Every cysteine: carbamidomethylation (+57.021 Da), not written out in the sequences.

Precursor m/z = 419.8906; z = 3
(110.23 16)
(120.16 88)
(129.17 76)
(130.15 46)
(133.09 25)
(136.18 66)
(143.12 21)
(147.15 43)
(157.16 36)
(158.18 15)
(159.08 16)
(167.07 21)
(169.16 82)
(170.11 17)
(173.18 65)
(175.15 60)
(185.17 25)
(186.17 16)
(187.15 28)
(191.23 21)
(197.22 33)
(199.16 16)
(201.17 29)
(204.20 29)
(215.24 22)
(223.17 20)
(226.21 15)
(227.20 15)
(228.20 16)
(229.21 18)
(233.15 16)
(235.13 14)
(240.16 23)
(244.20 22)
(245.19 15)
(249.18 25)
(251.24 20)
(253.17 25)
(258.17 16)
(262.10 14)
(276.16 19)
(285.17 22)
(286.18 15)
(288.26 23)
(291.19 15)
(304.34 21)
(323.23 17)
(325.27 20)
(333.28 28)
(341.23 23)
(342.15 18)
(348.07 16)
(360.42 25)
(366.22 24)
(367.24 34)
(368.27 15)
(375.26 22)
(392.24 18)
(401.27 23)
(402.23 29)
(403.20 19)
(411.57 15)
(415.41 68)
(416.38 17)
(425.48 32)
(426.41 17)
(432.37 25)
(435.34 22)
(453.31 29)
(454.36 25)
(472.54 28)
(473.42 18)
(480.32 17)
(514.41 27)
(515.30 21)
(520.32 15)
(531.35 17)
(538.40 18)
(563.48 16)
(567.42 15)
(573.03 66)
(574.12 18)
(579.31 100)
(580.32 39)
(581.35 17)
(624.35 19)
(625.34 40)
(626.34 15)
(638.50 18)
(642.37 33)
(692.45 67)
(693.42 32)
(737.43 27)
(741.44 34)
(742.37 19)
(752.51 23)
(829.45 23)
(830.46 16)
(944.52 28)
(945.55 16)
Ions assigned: 175.15 (y1 +R) | 304.34 (y2 +E) | 432.37 (y3 +Q) | 579.31 (y4 +F) | 692.45 (y5 +I) | 829.45 (y6 +H) | 415.41 (y6(2+)) | 944.52 (y7 +D) | 573.03 (y9(2+) +SL) | 201.17 (b2 +IS) | 157.16 (y1-18) | 173.18 (a2) | 110.23 (H immonium) | 120.16 (F immonium) | 580.32 (y4 13C) | 693.42 (y5 13C) | 945.55 (y7 13C)
Interpretation: ISLDHIFQER (near certain)
Modified residues: none; Formula: C56H88N16O17; Monoisotopic mass: 1256.6513 Da; Intensity explained: 29%; Cleavages seen: 9 of 9; Source protein: Band 7 domain-containing protein (A0A913XID7); Taxon: Exaiptasia diaphana; Neutral mass: 1256.650 Da; Stretches of unproven order: none

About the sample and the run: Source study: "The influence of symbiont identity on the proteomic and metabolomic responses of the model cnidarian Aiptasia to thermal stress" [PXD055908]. The biological material was derived from Exaiptasia diaphana. Sample details: material: host tissue fraction (symbionts removed). Proteins were cut into peptides with trypsin. Instrument: Orbitrap Fusion Lumos, HCD. The fragment scans are low resolution (about ±0.5 m/z).